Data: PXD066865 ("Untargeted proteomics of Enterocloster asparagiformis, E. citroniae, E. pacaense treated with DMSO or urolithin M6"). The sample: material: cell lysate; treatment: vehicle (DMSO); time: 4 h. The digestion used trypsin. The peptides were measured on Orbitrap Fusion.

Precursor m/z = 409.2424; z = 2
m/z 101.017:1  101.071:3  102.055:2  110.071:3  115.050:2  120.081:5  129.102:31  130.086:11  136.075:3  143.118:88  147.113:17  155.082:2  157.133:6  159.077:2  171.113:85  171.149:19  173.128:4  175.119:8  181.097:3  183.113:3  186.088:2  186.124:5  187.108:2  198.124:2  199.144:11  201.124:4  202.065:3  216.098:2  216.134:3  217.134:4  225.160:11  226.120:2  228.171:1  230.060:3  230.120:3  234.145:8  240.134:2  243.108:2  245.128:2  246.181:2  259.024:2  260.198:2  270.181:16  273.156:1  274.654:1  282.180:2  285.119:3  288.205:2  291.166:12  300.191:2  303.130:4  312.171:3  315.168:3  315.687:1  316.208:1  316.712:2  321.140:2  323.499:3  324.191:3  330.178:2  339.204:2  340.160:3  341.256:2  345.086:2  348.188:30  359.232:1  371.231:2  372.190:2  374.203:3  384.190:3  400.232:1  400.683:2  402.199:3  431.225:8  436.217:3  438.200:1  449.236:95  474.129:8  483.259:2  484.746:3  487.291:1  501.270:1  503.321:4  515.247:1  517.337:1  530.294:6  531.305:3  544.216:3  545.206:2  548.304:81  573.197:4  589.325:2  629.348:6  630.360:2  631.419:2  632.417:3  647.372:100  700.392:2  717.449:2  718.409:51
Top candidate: VAVVTGGSK
Confidence in the match: 99%
Modifications: none; Chemical formula: C35H64N10O12; Mass error: -0.3 ppm; Explained intensity: 80%; Bond coverage: 8 of 8; Protein: SDR family oxidoreductase (WMQ36_16795, A0ABV1D9E7); Location: 9-17; Observed mass: 816.470 Da
Peak identities: int(GG) = 115.050 | y1-H2O = 129.102 | y1-NH3 = 130.086 | a2 = 143.118 | y1 = 147.113 | int(TG) = 159.077 | b2 = 171.113 | int(VV-CO) = 171.149 | int(VT-CO) = 173.128 | int(VT-H2O) = 183.113 | int(VV) = 199.144 | int(VT) = 201.124 | int(TGG) = 216.098 | y2-H2O = 216.134 | y2 = 234.145 | b3 = 270.181 | y3-H2O = 273.156 | y6^2 = 274.654 | int(VVT-H2O) = 282.180 | y3 = 291.166 | int(VVT) = 300.191 | int(TGGS) = 303.130 | int(VTGG) = 315.168 | y7^2 = 324.191 | y4-H2O = 330.178 | y4 = 348.188 | int(AVVT) = 371.231 | y5-H2O = 431.225 | y5 = 449.236 | y6-H2O = 530.294 | y6 = 548.304 | y7 = 647.372 | y8-H2O = 700.392 | y8 = 718.409